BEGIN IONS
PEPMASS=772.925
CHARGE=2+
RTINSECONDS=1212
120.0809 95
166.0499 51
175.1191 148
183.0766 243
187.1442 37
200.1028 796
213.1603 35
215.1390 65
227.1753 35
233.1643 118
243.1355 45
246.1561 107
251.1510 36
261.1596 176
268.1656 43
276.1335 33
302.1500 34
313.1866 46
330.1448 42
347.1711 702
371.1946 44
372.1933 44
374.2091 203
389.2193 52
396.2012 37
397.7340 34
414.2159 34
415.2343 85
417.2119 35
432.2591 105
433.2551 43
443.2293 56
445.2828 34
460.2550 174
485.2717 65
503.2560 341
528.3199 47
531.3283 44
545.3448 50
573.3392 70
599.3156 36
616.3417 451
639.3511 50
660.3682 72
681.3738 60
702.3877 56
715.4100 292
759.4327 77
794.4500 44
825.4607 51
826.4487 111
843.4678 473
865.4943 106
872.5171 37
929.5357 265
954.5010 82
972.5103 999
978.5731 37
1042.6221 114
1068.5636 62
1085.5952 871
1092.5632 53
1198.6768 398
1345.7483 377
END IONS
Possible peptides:
1. AQFLLEQVLEQAR (0.99)
Molecular formula: C69H113N19O21
Monoisotopic mass: 1543.8358 Da
Explained intensity: 81%
Backbone bonds with an ion: 10 of 12
Assignments:
- imm(F), 120.0809
- y1+, 175.1191
- b2-NH3+, 183.0766
- b2+, 200.1028
- internal VL, 213.1603
- internal LE-CO, 215.1390
- internal LL, 227.1753
- internal FL-CO, 233.1643
- internal LE, 243.1355
- y2+, 246.1561
- internal FL, 261.1596
- internal QF, 276.1335
- b3-NH3+, 330.1448
- b3+, 347.1711
- internal LEQ, 371.1946
- internal QFL, 389.2193
- a4+, 432.2591
- b4-NH3+, 443.2293
- b4+, 460.2550
- y4+, 503.2560
- a5+, 545.3448
- b5+, 573.3392
- y5-NH3+, 599.3156
- y5+, 616.3417
- b6+, 702.3877
- y6+, 715.4100
- y7-H2O+, 825.4607
- y7-NH3+, 826.4487
- y7+, 843.4678
- y8-H2O+, 954.5010
- y8+, 972.5103
- y9-NH3+, 1068.5636
- y9+, 1085.5952
- y10+, 1198.6768
- y11+, 1345.7483

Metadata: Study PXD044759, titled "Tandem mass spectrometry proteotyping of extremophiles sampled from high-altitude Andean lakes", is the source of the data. Sample conditions: organism: unclassified Chromatiaceae bacterium; strain: isolate SS13; material: cells. Proteins were proteolysed with trypsin. Measurements were performed with Q Exactive HF as the instrument.